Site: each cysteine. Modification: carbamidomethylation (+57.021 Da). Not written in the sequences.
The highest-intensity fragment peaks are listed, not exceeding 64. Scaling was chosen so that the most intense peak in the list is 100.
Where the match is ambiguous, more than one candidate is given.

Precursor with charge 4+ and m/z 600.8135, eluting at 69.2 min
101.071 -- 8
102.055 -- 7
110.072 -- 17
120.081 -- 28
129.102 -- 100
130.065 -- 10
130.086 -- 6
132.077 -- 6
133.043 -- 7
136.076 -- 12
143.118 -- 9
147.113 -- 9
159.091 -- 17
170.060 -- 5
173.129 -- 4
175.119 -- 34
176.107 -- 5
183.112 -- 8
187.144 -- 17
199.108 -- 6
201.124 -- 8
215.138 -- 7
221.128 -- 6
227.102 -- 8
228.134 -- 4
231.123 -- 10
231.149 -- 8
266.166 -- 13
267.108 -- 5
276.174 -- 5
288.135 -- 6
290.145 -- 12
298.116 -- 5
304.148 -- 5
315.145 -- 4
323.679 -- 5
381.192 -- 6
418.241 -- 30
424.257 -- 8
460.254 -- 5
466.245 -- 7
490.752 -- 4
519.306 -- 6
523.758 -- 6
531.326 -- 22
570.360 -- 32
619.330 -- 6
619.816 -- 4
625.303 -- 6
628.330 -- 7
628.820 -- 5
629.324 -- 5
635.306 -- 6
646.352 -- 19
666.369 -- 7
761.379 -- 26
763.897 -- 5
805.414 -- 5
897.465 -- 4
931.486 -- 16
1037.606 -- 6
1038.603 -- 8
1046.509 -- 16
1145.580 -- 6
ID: KFTGIKHEWQVN(deam)GLDDIKDR
Posterior probability: 99%
Modified residues: deamidation on N12
Chemical formula: C107H166N30O33
Error: +0.6 ppm
Bond coverage: 11 of 19
Source protein: Cofilin-2 (CFL2, Q9Y281)
Organism: Homo sapiens
Neutral mass: 2399.225 Da
Matched peaks: [(175.12, "y(1)+"), (290.15, "y(2)+"), (418.24, "y(3)+"), (531.33, "y(4)+"), (266.17, "y(4)++"), (646.35, "y(5)+"), (323.68, "y(5)++"), (761.38, "y(6)+"), (381.19, "y(6)++"), (931.49, "y(8)+"), (466.25, "y(8)++"), (1046.51, "y(9)+"), (523.76, "y(9)++"), (1145.58, "y(10)+"), (276.17, "b(2)+"), (628.33, "b(10)++"), (763.90, "b(13)++"), (629.32, "y(5)-NH3+"), (619.33, "b(10)-H2O++"), (619.82, "b(10)-NH3++"), (228.13, "internal QV"), (267.11, "internal HE"), (315.15, "internal WQ"), (101.07, "imm. Q"), (102.06, "imm. E"), (110.07, "imm. H"), (120.08, "imm. F"), (159.09, "imm. W")]

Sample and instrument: Organism of origin: Homo sapiens. Recorded for this sample: material: primary fibroblasts; treatment: interleukin 1-beta; extract: cytoplasmic fraction; method: Q Exactive, data-dependent, label-free. The sample was digested using trypsin. Precursors were fragmented using HCD.